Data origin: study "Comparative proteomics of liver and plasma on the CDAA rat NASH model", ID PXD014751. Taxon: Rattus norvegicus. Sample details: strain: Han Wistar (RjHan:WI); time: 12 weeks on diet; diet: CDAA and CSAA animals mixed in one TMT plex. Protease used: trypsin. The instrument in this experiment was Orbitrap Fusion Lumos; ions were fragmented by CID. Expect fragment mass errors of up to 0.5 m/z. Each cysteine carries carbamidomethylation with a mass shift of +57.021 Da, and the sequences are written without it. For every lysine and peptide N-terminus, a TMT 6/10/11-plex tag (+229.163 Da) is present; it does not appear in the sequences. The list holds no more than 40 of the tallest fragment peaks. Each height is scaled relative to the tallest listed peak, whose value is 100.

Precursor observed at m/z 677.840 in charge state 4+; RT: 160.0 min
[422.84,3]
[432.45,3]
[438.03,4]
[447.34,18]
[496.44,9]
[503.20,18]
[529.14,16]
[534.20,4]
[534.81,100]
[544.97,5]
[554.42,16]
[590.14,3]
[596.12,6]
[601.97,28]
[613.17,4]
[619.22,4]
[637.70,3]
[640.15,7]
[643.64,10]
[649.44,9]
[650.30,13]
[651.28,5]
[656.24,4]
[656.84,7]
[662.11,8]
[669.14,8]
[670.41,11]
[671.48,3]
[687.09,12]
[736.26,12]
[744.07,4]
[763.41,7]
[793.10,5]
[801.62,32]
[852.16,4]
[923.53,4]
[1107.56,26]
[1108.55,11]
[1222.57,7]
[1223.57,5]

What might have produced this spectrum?
GKEAPFNHFDPSCLFPACR [0.99]

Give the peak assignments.
| m/z | ion |
|---|---|
| 422.84 | b4^2 |
| 496.44 | b9^3 |
| 503.20 | y4 |
| 534.81 | b10^3 |
| 544.97 | b6^2 |
| 554.42 | y9^2 |
| 601.97 | b7^2 |
| 649.44 | b13^3 |
| 650.30 | y5 |
| 651.28 | y5 isotope |
| 670.41 | b8^2 |
| 687.09 | b14^3 |
| 736.26 | b15^3 |
| 744.07 | b9^2 |
| 763.41 | y6 |
| 801.62 | b10^2 |
| 1107.56 | y9 |
| 1108.55 | y9 isotope |
| 1222.57 | y10 |
| 1223.57 | y10 isotope |